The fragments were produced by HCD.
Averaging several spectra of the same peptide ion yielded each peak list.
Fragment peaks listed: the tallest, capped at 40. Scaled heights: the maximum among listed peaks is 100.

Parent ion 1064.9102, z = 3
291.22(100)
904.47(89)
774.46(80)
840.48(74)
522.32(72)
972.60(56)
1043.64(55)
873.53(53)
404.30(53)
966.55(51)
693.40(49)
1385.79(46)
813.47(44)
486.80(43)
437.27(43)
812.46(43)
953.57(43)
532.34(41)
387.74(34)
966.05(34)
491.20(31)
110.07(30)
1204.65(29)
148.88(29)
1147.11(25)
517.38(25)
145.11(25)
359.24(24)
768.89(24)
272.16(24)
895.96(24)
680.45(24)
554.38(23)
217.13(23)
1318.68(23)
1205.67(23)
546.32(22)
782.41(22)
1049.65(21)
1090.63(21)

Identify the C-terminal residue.
K (lysine).

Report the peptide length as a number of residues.
A total of 23 residues.

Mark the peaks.
291.22 (y1) | 404.30 (y2) | 517.38 (y3) | 680.45 (y4) | 840.48 (y5) | 953.57 (y6) | 1090.63 (y7) | 782.41 (y11^2+) | 904.47 (y13^2+) | 532.34 (b2) | 774.46 (b4) | 387.74 (b4^2+) | 873.53 (b5) | 437.27 (b5^2+) | 972.60 (b6) | 486.80 (b6^2+) | 1043.64 (b7) | 522.32 (b7^2+) | 1385.79 (b10) | 693.40 (b10^2+) | 895.96 (y13-NH3^2+) | 491.20 (internal-DPFM) | 110.07 (immonium H) | 145.11 (cleaved tag)

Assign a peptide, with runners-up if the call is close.
[iTRAQ4plex]-K[iTRAQ4plex]DIEVVAINDPFMDLNHLC[Carbamidomethyl]YLLK[iTRAQ4plex]
Certainty: 0.99
Other possibilities: none

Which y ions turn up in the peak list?
y1, y2, y3, y4, y5, y6, y7, y11 and y13.

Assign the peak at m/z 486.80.
The peak at m/z 486.80 is the ion b6^2+, which here means the first 6 residues (KDIEVV), charge 2+.

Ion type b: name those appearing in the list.
b2, b4, b5, b6, b7 and b10.